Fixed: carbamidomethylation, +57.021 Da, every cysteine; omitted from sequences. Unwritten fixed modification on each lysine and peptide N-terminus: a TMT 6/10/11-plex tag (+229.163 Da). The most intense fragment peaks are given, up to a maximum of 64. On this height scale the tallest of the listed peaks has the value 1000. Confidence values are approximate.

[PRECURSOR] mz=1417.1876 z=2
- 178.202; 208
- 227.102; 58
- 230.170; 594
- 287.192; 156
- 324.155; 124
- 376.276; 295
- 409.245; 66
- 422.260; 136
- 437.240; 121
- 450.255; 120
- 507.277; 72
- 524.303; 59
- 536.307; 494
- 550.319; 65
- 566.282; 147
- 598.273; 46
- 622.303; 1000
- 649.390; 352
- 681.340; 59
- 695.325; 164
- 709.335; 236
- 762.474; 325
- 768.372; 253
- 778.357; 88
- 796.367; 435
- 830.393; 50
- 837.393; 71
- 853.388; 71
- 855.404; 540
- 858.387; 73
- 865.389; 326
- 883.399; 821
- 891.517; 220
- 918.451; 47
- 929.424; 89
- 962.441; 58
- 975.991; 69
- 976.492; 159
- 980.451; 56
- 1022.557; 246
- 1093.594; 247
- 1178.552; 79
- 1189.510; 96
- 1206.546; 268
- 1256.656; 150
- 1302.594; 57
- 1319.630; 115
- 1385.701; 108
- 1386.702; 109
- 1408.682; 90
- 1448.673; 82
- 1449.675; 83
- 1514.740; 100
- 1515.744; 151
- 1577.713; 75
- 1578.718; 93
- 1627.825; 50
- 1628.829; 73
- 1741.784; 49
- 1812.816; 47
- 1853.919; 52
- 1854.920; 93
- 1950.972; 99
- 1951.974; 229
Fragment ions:
622.303,b4
883.399,b7
230.170,cleaved tag
855.404,a7
536.307,y2
796.367,b6
649.390,y3
865.389,b7-H2O
762.474,y4
376.276,y1
1206.546,b10
768.372,a6
1093.594,y7
1022.557,y6
709.335,b5
1951.974,y14 13C
891.517,y5
695.325,int. PPEIEE
976.492,y14 2+ 13C
287.192,b1
1515.744,y10 13C
1256.656,y8
566.282,int. PPEIE
422.260,a2
324.155,int. PPE
437.240,int. PPEI
450.255,b2
1319.630,b11
1386.702,y9 13C
1385.701,y9
1514.740,y10
1950.972,y14
1854.920,y13 13C
1578.718,b13 13C
1408.682,prec-NH3 2+
778.357,b6-H2O
1449.675,b12 13C
1448.673,b12
1178.552,a10
1577.713,b13
1628.829,y11 13C
507.277,b3
975.991,y14 2+
681.340,a5
227.102,int. PE
962.441,b8-H2O
980.451,b8
1853.919,y13
1627.825,y11
918.451,y13-H2O 2+
598.273,int. PEIEE
Best match: GYGDSSSPPEIEEYAMELLCK (confidence 0.99)
Chemical formula: C118[13C]8H195N25[15N]2O42S2 | Calculated monoisotopic mass: 2832.3603 Da | Share of listed intensity explained: 91% | Bonds covered: 19 of 20 | Precursor neutral mass: 2832.361 Da | Stretches of unproven order: P9-E10

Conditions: The sample analysed here came from Mus musculus. Conditions of this sample: run type: fraction series; material: liver; genotype: Hlcs floxed; time: 24 h fasted; tmt mix: eGFP-injected control and iCre-injected Hlcs liver knockout; fraction: 13. Proteolysis was carried out with trypsin. Instrument: Orbitrap Fusion Lumos (fragmentation by HCD).